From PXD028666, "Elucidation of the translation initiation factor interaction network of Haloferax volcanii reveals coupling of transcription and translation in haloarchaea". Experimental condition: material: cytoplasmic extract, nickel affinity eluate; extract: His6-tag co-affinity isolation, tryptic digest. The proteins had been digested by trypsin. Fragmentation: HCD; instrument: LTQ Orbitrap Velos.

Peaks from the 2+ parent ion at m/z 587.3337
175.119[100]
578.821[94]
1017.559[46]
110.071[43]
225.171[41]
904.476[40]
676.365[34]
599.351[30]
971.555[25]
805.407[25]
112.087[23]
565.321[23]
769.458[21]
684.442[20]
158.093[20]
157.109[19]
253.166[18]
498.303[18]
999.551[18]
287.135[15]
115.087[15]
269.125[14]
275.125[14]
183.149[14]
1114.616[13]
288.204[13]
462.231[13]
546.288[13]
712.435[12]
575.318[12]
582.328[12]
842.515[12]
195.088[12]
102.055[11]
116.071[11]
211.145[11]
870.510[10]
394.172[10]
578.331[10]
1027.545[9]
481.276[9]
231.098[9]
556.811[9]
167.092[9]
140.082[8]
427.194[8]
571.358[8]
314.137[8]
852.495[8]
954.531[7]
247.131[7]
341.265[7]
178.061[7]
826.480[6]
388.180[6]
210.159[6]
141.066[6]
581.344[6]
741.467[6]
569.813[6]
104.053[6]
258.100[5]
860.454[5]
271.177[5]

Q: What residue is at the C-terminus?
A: Arginine, R.

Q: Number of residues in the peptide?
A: 10 residues long.

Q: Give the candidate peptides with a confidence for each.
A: {"RLVETIGTER": "high, 99%"}

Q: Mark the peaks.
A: 175.12: y1, 578.82: precursor-NH3 2+, 1017.56: y9, 904.48: y8, 676.37: y6, 599.35: b5, 971.56: a9, 805.41: y7, 112.09: imm. R-NH3, 769.46: b7, 684.44: a6, 158.09: y1-NH3, 157.11: y1-H2O, 253.17: b2-NH3, 498.30: b4, 999.55: b9, 287.14: y2-NH3, 462.23: y4, 712.44: b6, 575.32: y5, 582.33: b5-NH3, 842.52: a8, 102.06: imm. E, 870.51: b8, 578.33: precursor-H2O 2+, 481.28: b4-NH3, 231.10: ET internal, 571.36: a5, 852.50: b8-H2O, 341.27: a3, 388.18: y3-NH3, 581.34: b5-H2O, 741.47: a7

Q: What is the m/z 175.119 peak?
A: The peak at m/z 175.119 belongs to y1, i.e. the last residue (R), charge 1+.

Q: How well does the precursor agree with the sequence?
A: Compared with the calculated m/z (587.3329), the error amounts to +1.3 ppm.

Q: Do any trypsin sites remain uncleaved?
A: 1, namely after R1.